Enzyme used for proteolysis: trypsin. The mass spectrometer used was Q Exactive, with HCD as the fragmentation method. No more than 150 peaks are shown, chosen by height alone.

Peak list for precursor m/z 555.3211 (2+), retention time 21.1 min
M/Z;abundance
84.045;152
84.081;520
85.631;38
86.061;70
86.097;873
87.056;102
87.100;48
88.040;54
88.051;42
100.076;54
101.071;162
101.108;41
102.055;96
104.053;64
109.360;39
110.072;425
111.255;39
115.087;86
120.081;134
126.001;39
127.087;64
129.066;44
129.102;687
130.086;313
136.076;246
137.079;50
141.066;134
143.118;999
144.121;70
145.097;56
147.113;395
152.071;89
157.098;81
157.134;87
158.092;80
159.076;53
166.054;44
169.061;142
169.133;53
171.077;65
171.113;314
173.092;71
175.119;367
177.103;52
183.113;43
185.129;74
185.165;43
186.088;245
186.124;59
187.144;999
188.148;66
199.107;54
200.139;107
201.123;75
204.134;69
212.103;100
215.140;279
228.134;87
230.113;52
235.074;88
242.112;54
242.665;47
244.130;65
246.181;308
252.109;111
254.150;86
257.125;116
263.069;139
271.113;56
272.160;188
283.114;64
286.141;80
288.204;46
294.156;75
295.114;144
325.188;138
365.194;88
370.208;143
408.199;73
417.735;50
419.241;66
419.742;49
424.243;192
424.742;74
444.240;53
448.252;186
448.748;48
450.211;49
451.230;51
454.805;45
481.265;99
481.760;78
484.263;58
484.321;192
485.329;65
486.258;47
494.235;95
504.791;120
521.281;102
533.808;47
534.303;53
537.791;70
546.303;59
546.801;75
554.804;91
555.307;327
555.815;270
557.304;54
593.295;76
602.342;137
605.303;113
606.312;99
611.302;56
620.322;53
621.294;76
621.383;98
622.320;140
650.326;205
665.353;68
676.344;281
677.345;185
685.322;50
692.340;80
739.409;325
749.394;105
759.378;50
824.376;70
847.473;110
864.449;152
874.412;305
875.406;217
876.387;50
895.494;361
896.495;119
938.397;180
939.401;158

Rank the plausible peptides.
TLGVHNIEVK
Probability: 0.99
Runners-up: none found

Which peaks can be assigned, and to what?
187.144: a2; 86.097: immonium L/I; 129.102: y1-H2O; 84.081: immonium K-NH3; 110.072: immonium H; 147.113: y1; 895.494: y8; 739.409: y6; 130.086: y1-NH3; 246.181: y2; 215.140: b2; 272.160: b3; 448.252: y8^2+; 864.449: b8; 84.045: immonium E-H2O; 370.208: y6^2+; 622.320: b6; 602.342: y5; 504.791: y9^2+; 896.495: y8 13C; 605.303: b6-NH3; 87.056: immonium N; 102.055: immonium E; 494.235: internal HNIE; 365.194: internal HNI; 254.150: b3-H2O; 294.156: internal GVH; 546.801: precursor-NH3^2+; 408.199: internal GVHN; 188.148: a2 13C; 546.303: precursor-H2O^2+; 87.100: immonium L/I 13C; 101.108: immonium K

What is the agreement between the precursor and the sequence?
Error +3.2 ppm vs. calculated m/z 555.3193.

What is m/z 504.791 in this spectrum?
For m/z 504.791, the assignment is y9^2+: the last 9 residues (LGVHNIEVK), charge 2+.

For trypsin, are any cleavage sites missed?
No missed sites.

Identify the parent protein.
Large ribosomal subunit protein bL9 (rplI, B0MFQ7, Anaerostipes caccae), residues 122 to 131.